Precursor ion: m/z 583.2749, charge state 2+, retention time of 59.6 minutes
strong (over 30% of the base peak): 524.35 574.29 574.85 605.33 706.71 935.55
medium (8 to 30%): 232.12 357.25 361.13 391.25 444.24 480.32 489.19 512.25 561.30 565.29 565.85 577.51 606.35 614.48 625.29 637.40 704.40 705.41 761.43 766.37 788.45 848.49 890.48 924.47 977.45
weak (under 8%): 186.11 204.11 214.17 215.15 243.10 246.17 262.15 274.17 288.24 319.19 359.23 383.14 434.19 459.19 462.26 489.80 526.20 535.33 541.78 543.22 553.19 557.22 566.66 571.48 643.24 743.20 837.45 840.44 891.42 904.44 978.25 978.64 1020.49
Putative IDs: {"STSWVDVESR": "99%"}
Modifications: none
Formula: C49H76N14O19
Error: -5.0 ppm
Intensity explained: 29%
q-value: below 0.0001
Protein match: Coenzyme Q-binding protein COQ10 START domain-containing protein (AB1Y20_004684, A0AB34IX03)
Measured neutral mass: 1164.535 Da
Residues whose order the peaks leave open: S1-T2, D6-V7, S9-R10
Identified fragments:
262.15  y2
391.25  y3
434.19  a4
444.24  b4-H2O
462.26  b4
480.32  y8-H2O^2+
489.19  y8^2+
543.22  b5-H2O
561.30  b5
574.29  prec-H2O^2+
605.33  y5
606.35  y5 isotope
704.40  y6
705.41  y6 isotope
890.48  y7
891.42  y7 isotope
904.44  b8
977.45  y8
978.25  y8 isotope

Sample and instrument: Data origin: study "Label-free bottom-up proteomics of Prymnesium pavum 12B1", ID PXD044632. Sample origin: Prymnesium parvum. The sample: strain: 12B1; material: lyophilized cell pellet; extract: tryptic peptides (urea/SDS lysate). Proteins were digested with trypsin. MS/MS on Orbitrap Fusion, fragmentation by CID. Low-resolution MS/MS; allow 0.5 m/z on fragment masses.